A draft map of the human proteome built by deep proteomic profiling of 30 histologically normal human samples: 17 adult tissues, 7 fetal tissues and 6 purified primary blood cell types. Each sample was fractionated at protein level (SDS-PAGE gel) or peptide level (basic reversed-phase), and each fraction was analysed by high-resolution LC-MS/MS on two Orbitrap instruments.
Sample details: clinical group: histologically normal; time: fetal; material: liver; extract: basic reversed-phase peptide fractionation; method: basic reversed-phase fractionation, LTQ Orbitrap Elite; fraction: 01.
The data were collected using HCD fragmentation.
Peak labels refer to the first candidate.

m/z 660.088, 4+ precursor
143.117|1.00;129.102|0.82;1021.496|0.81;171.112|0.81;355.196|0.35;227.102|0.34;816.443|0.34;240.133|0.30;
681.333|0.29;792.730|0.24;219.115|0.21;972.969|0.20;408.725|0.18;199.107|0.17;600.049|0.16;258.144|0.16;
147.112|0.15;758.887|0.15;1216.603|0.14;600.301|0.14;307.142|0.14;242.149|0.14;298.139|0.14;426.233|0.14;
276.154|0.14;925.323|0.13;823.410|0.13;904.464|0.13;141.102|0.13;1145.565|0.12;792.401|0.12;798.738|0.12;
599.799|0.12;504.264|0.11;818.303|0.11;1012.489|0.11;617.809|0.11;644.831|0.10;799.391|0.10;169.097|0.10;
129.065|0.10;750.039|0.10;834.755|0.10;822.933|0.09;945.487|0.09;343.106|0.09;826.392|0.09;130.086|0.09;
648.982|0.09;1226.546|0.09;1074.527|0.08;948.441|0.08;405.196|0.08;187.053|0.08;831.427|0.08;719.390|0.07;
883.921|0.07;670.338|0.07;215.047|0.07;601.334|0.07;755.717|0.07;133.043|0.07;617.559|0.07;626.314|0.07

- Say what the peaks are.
  147.11 is y1 +K, 276.15 is y2 +E, 405.20 is y3 +E, 504.26 is y4 +V, 719.39 is y6 +SK, 816.44 is y7 +P, 408.73 is y7++, 945.49 is y8 +E, 1074.53 is y9 +E, 1145.57 is y10 +A, 1216.60 is y11 +A, 972.97 is y18++, 648.98 is y18+++, 1021.50 is y19++ +P, 681.33 is y19+++, 799.39 is y22+++ +PEK, 617.56 is y23++++ +A, 171.11 is b2 +AV, 242.15 is b3 +A, 129.10 is y1-H2O, 130.09 is y1-NH3, 258.14 is y2-H2O, 599.80 is y11-H2O++, 1012.49 is y19-H2O++, 143.12 is a2, 141.10 is int. AP-CO, 169.10 is int. AP, 199.11 is int. PE-CO, 227.10 is int. PE, 298.14 is int. APE, 355.20 is int. PEK, 426.23 is int. APEK, 670.34 is int. PSKVEE, 600.30 is y11-H2O++ 13C, 617.81 is y23++++ 13C

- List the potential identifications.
  AVAPEKPPASDETKAAEEPSKVEEK
Certainty: very strong, 99%